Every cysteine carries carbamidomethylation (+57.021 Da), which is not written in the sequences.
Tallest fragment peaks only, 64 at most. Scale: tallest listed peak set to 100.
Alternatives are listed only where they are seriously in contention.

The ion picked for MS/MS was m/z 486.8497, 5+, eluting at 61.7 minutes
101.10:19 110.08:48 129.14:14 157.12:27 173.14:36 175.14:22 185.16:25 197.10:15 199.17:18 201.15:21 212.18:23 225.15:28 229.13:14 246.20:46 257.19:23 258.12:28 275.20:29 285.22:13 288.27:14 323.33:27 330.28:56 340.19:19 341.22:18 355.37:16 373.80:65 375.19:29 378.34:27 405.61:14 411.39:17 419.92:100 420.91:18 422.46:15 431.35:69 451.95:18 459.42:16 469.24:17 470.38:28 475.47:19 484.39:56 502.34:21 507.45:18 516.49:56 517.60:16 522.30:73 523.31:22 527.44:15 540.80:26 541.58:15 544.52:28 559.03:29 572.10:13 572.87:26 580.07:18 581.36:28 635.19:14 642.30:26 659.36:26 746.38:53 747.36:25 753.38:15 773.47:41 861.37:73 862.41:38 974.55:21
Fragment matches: y4 = 522.30, y7 = 861.37, y7^2+ = 431.35, y6^2+ = 373.80, b8^2+ = 516.49, y5^2+ = 330.28, y6 = 746.38, immonium H = 110.08, y2 = 246.20, y7 isotope = 862.41, y3 = 375.19, y9^2+ = 544.52, y1-H2O = 157.12, b6^2+ = 378.34, y5 = 659.36, b9^2+ = 572.87, b5 or y5-NH3 = 642.30, y6 isotope = 747.36, a2 = 257.19, y1 = 175.14, y4 isotope = 523.31, y8 = 974.55, b7^2+ = 451.95, y10^2+ = 580.07, b4 = 527.44, y2-NH3 = 229.13, a1 = 129.14, b2 = 285.22
Top candidate: RQNKDLM(ox)ELQALIDSHFEAR
Chance of being right: 99%
Elemental formula: C103H168N32O34S | Monoisotopic mass: 2429.2121 Da | Backbone bonds with an ion: 16 of 19 | Protein match: Troponin T, fast skeletal muscle (Tnnt3, Q9QZ47) | Neutral mass: 2429.212 Da

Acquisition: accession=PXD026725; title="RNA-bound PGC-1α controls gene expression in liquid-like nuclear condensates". Taxonomy: Mus musculus. enzyme=trypsin. Fragment m/z values are accurate only to about 0.5.